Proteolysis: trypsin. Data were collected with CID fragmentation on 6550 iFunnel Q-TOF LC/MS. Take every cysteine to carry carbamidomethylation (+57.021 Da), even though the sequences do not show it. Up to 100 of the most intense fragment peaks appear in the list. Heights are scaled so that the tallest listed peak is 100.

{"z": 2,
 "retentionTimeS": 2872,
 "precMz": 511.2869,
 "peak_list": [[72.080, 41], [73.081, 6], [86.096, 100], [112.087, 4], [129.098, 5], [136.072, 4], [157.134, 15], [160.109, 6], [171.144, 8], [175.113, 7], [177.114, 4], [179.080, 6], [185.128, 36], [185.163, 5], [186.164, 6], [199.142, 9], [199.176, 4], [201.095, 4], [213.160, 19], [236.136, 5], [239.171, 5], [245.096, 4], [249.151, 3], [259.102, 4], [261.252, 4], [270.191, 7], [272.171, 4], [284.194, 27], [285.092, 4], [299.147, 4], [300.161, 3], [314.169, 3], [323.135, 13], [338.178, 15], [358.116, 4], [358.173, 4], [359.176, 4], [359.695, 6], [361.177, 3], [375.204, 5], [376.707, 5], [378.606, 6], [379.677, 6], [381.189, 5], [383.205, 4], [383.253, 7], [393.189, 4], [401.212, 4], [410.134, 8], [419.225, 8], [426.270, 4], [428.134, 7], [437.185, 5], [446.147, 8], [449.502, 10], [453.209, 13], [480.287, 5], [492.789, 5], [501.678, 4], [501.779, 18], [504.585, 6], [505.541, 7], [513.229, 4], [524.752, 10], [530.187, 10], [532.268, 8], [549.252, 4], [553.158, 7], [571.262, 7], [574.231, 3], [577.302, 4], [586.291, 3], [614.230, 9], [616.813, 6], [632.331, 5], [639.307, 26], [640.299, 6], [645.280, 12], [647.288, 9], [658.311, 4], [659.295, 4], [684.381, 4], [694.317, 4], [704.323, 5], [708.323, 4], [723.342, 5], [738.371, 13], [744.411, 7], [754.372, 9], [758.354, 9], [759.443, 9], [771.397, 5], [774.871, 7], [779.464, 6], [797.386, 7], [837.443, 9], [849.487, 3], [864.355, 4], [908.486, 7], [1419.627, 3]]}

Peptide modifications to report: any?
No, nothing to report.

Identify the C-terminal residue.
Arginine, written R.

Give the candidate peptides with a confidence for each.
IAVVSVDYR - very strong

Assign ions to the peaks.
imm L/I (86.096), imm V (72.080), b(2) (185.128), b(3) (284.194), y(5) (639.307), a(2) (157.134), y(2) (338.178), y(6) (738.371), y(3) (453.209), y(7) (837.443), y(7)²⁺ (419.225), y(8) (908.486), b(7) (684.381), imm R-NH3 (112.087), y(6)-NH3²⁺ (361.177)